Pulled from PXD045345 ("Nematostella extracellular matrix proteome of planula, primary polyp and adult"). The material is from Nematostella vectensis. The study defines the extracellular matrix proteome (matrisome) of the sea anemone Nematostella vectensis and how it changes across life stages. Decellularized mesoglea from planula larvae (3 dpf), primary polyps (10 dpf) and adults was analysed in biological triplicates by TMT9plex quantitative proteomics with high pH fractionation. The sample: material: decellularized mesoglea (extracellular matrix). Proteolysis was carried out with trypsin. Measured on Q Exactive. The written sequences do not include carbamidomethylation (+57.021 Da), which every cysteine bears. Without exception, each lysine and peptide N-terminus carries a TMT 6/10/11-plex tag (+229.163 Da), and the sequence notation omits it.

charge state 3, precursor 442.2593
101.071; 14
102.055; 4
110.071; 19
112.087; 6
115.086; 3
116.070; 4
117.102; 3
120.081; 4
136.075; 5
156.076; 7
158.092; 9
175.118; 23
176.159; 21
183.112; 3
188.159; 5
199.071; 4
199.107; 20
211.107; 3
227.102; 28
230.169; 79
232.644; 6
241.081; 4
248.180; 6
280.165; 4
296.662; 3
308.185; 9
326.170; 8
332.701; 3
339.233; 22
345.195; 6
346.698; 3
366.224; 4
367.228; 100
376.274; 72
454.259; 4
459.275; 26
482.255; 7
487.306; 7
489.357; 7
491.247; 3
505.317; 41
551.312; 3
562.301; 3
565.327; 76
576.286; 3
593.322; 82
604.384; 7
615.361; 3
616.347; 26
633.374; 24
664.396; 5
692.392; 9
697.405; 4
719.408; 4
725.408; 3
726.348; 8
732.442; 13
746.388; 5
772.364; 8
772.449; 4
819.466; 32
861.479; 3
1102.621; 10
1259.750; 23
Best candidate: HPEVQEK 0.99
Modifications: only the fixed ones; Chemical formula: C53[13C]8H99N13[15N]2O17; Monoisotopic mass: 1323.7552 Da; Error: +0.6 ppm; Bond coverage: 6 of 6; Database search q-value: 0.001; Source protein: Cholesterol side-chain cleavage enzyme, mitochondrial (NEMVEDRAFT_v1g176042, A7T0U6); Protein positions: 274-280; Species: Nematostella vectensis; Residues whose order the peaks leave open: none
Marked peaks:
367.228: b1
593.322: b3
230.169: tag ion
565.327: a3
376.274: y1
505.317: y2
227.102: PE internal
616.347: y3-NH3
633.374: y3
339.233: a1
199.107: PE-CO internal
110.071: imm. H
101.071: imm. Q
732.442: y4
692.392: b4
308.185: y3-H2O++
326.170: PEV internal
487.306: y2-H2O
232.644: b2++
664.396: a4
102.055: imm. E
346.698: b4++
861.479: y5
615.361: y3-H2O